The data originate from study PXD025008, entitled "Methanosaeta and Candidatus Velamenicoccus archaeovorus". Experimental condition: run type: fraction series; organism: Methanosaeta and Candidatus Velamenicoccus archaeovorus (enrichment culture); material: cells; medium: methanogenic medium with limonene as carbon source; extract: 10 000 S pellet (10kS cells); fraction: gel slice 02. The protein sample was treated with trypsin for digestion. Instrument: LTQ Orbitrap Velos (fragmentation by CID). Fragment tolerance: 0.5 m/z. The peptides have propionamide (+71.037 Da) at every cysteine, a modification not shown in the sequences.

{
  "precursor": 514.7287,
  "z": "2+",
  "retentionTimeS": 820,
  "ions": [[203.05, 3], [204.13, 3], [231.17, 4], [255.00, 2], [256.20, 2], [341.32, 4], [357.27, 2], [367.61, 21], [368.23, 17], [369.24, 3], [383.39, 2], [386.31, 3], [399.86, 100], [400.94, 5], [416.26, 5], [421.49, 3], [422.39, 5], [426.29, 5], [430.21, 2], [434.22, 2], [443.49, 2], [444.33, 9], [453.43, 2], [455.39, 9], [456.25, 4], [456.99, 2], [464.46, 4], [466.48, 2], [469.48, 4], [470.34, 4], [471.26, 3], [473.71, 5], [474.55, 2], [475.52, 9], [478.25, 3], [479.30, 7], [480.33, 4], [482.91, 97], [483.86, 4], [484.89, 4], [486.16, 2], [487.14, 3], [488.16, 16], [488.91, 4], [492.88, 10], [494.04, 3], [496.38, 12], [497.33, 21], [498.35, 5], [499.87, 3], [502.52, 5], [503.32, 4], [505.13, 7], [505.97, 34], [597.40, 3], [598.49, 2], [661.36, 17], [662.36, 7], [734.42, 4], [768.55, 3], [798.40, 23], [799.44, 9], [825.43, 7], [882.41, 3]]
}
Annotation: 204.13 [y2] | 661.36 [y5] | 798.40 [y6] | 399.86 [y6++] | 231.17 [b2] | 368.23 [b3] | 662.36 [b5] | 825.43 [b6] | 882.41 [b7] | 496.38 [y4-H2O] | 455.39 [y7-H2O++] | 497.33 [y4-NH3 or b4-H2O] | 505.97 [precursor-H2O++] | 369.24 [b3 M+1] | 799.44 [y6 M+1]
First choice: TEHM(ox)FYGK
Conf.: 0.99
Mods: oxidation on M4
Elemental formula: C46H65N11O14S
Intensity explained: 46%
Bonds covered: 5 of 7
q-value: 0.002
Neutral mass: 1027.443 Da
Order not shown by the fragments: T1-E2, M4-F5